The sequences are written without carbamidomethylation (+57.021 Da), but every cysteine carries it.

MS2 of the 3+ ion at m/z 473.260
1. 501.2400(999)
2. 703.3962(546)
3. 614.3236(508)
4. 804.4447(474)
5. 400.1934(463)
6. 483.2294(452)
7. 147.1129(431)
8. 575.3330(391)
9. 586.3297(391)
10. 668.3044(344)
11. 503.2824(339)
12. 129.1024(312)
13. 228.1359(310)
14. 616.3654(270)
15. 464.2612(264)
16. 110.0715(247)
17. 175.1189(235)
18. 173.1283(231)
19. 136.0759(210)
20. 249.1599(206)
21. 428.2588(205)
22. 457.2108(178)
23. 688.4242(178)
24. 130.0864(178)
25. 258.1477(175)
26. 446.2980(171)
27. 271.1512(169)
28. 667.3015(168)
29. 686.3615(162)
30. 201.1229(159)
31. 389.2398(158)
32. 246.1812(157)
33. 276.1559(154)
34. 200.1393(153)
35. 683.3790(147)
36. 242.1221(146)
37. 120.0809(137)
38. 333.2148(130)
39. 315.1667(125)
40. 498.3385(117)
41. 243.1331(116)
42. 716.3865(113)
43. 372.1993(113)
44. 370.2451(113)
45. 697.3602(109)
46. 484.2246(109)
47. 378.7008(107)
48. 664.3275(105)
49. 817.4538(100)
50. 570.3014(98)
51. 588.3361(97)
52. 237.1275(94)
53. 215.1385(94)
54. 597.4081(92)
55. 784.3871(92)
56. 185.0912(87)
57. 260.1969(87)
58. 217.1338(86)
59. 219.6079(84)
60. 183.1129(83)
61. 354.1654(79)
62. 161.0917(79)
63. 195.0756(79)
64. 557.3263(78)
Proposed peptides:
- RNETLTSLNLEK (99%)
Chemical formula: C59H104N18O22
Share of listed intensity explained: 59%
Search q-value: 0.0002
Source protein: Protein FAM162A (FAM162A, Q2NKR7)
Protein positions: 130-141
Organism: Bos taurus
Observed mass: 1416.758 Da
Order not fixed by the main ion series: R1-N2
Peak annotations: 129.1024 -> y1-18, 130.0864 -> y1-17, 147.1129 -> y1, 173.1283 -> SL-28 internal, 183.1129 -> SL-18 internal, 200.1393 -> LN-28 internal, 201.1229 -> SL internal, 215.1385 -> TL internal, 228.1359 -> LN internal, 242.1221 -> b4-18^2+, 243.1331 -> LE internal, 258.1477 -> y2-18, 271.1512 -> b2, 276.1559 -> y2, 315.1667 -> SLN internal, 372.1993 -> a3, 389.2398 -> y3, 400.1934 -> b3, 483.2294 -> b4-18, 501.2400 -> b4, 503.2824 -> y4, 586.3297 -> a5, 614.3236 -> b5, 616.3654 -> y5, 697.3602 -> b6-18, 703.3962 -> y6, 784.3871 -> b7-18, 804.4447 -> y7

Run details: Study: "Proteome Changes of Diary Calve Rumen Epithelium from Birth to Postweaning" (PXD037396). This sample is of Bos taurus origin. Sample details: strain: Holstein; material: rumen epithelium. Protease used: trypsin. These are HCD spectra acquired on Q Exactive HF.